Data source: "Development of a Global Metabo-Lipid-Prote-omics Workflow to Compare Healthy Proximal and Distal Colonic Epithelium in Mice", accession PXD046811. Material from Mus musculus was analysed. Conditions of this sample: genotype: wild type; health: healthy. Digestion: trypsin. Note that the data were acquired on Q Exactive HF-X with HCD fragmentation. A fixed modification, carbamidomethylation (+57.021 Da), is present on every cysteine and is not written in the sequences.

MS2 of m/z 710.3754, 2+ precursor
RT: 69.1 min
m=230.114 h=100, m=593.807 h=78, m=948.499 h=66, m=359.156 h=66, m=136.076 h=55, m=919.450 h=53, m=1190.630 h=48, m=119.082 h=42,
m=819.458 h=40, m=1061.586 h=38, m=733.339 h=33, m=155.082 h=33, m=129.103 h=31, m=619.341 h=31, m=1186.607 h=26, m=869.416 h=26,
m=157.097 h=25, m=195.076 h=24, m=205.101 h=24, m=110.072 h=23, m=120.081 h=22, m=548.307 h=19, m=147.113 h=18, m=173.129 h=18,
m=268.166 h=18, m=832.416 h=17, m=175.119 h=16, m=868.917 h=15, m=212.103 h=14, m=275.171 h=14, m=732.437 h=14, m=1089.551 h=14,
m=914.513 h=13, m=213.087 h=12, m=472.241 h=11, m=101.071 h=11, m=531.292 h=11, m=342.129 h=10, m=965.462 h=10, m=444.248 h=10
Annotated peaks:
y1 +K	147.11
y3 +GA	275.17
y6 +SSV	548.31
y7 +A	619.34
y8 +L	732.44
y9 +S	819.46
y10 +E	948.50
y11 +I	1061.59
y11^2+	531.29
y12 +E	1190.63
b2 +TQ	230.11
b3 +E	359.16
b4 +I	472.24
y1-H2O	129.10
y5-NH3	444.25
b2-H2O	212.10
b2-NH3	213.09
b3-NH3	342.13
int VG	157.10
immonium Q	101.07
ID: TQEIESLASSVGAK
Reliability: 0.90
PTMs: none | Formula: C59H102N16O24 | Monoisotopic mass: 1418.7253 Da | Precursor mass error: +7.7 ppm | Share of listed intensity explained: 51% | Bonds covered: 9 of 13 | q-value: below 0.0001 | Source protein: A-kinase anchor protein 9 (Akap9, Q70FJ1) | Location: 2454-2467 | Species: Mus musculus | Residues the ladder does not order: T1-Q2, S9-V11, G12-A13